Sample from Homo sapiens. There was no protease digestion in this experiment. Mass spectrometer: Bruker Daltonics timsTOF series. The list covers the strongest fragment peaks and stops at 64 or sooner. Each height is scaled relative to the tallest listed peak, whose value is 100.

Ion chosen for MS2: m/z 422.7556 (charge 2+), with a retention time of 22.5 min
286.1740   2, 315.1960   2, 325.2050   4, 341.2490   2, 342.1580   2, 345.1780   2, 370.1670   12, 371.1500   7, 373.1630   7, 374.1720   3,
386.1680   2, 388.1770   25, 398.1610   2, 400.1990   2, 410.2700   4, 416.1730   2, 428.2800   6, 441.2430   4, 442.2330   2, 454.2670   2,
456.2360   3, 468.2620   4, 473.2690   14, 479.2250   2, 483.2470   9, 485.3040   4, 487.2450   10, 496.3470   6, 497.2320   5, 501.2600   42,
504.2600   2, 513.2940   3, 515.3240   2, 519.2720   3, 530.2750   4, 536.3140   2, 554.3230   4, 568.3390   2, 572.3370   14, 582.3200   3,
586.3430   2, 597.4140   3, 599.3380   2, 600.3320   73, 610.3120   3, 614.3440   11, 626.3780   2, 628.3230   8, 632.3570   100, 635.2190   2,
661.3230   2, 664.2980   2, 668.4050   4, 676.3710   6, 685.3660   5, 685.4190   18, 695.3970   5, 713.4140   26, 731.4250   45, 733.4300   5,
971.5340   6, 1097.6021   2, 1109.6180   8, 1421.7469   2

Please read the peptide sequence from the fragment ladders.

The precursor ion (m/z 422.7556, charge 2+) has a neutral mass of 843.497 Da.

y ladder as read from the C-terminus, with water plus a proton (19.018) as the base:
y 504.2600: +485.2422 = residues not identified by this step
y 632.3570: +128.0970 = K
y 731.4250: +99.0680 = V
From the last y ion to the whole peptide (MH+): 113.08 = L/I

Reading from the N-terminal end, the b series starts at a proton (1.007):
b 341.2490: +340.2417 = residues not identified by this step
b 428.2800: +87.0310 = S
b 485.3040: +57.0240 = G
b 600.3320: +115.0280 = D
b 713.4140: +113.0820 = L/I
The last b ion falls 113.08 short of MH+ minus water, which corresponds to L/I

LVKSGDLL matches; calculated mass 843.507 Da. The steps do not tell L from I, so the letters chosen there are not shown by the ladders.

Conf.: 99%
Ion assignments: 315.20: int VKS; 341.25: b_3; 373.16: int SGDL; 374.17: int SGDL M+1; 388.18: int KSGD; 410.27: b_4-H2O; 428.28: b_4; 485.30: b_5; 504.26: y_5; 572.34: a_6; 582.32: b_6-H2O; 600.33: b_6; 614.34: y_6-H2O; 632.36: y_6; 685.42: a_7; 695.40: b_7-H2O; 713.41: b_7; 731.43: y_7